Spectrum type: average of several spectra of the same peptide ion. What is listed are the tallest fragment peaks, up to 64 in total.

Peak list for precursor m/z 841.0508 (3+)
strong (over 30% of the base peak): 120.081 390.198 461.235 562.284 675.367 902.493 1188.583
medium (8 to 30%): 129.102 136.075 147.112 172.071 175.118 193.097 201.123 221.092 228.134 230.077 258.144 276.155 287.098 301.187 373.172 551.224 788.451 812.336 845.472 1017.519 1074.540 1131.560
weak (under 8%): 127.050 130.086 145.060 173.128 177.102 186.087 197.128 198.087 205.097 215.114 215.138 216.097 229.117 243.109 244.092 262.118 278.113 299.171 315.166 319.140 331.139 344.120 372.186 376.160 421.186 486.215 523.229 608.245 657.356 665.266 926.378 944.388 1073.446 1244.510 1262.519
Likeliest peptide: GYGSGFGGFGGFGGGAGGGDGGILTANEK - very high
Calculated mass: 2520.1306 Da; Explained intensity: 88%; Source protein: Keratin, type I cytoskeletal 9 (KRT9, P35527); Organism: Homo sapiens
Peak annotations:
mz,ion
120.081,F immonium
127.050,internal-GS-H2O
129.102,y1-H2O
130.086,y1-NH3
136.075,Y immonium
145.060,internal-GS
147.112,y1
172.071,internal-GGG
177.102,internal-GF-CO
186.087,internal-AN
193.097,a2
197.128,internal-LT-H2O
205.097,internal-GF
215.138,internal-LT
216.097,internal-NE-CO
221.092,b2
228.134,internal-GGI
230.077,internal-GGD
243.109,internal-GGGA
244.092,internal-NE
258.144,y2-H2O
262.118,internal-GFG
276.155,y2
278.113,b3
287.098,internal-GGGD
319.140,internal-GFGG
372.186,y3-H2O
373.172,y3-NH3
390.198,y3
461.235,y4
551.224,b6-H2O
562.284,y5
608.245,b7-H2O
657.356,y6-H2O
665.266,b8-H2O
675.367,y6
788.451,y7
812.336,b9-H2O
845.472,y8
902.493,y9
926.378,b11-H2O
944.388,b11
1017.519,y10
1073.446,b12-H2O
1074.540,y11
1131.560,y12
1188.583,y13
1244.510,b15-H2O
1262.519,b15

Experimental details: Source organism: Homo sapiens. Fragmentation was carried out by HCD.